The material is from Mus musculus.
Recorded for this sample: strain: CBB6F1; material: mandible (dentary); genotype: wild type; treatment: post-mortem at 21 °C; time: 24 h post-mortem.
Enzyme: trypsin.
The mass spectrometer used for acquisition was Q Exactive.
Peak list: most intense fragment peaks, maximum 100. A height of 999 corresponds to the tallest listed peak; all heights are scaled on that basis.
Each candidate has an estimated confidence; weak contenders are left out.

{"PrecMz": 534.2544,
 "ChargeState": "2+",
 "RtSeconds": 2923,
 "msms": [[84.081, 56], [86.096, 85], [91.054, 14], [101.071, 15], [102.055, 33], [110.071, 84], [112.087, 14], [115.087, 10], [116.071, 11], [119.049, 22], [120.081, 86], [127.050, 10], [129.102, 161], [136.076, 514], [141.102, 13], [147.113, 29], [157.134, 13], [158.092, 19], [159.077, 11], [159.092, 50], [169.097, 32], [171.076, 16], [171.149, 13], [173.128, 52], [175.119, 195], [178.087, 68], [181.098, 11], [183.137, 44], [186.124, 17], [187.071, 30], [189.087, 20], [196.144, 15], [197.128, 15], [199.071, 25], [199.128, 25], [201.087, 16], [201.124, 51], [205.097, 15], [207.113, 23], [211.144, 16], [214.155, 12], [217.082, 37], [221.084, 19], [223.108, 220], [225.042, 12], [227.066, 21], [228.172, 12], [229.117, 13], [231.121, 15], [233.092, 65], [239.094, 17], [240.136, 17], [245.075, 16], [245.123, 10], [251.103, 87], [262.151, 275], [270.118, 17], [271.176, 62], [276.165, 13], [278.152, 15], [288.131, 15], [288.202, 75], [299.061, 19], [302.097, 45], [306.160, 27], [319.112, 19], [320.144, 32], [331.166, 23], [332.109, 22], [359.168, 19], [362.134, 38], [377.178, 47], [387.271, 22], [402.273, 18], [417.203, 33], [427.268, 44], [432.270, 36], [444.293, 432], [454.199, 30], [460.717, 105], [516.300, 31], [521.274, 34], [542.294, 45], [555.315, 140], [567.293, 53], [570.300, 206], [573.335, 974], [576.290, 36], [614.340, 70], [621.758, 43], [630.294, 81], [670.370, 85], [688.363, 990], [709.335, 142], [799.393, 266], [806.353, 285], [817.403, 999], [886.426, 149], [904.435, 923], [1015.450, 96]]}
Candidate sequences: {"YSEDEGVLR": "99%"}
Mods: none | Chemical formula: C45H70N12O18 | Precursor mass error: +1.1 ppm | Backbone bonds with an ion: 8 of 8 | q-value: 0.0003 | Residues whose order the peaks leave open: none
Annotated peaks:
imm. L/I	86.096
imm. E	102.055
imm. R-NH3	112.087
imm. Y	136.076
y1-NH3	158.092
EG-CO internal	159.077
y1	175.119
EG internal	187.071
SE-CO internal	189.087
SE-H2O internal	199.071
SE internal	217.082
a2	223.108
ED-H2O internal	227.066
b2-H2O	233.092
ED internal	245.075
b2	251.103
y2-NH3	271.176
y2	288.202
DEG internal	302.097
SED internal	332.109
b3-H2O	362.134
y3	387.271
y4-NH3	427.268
y4	444.293
y5	573.335
y6	688.363
y7-H2O	799.393
y7	817.403
y8-H2O	886.426
y8	904.435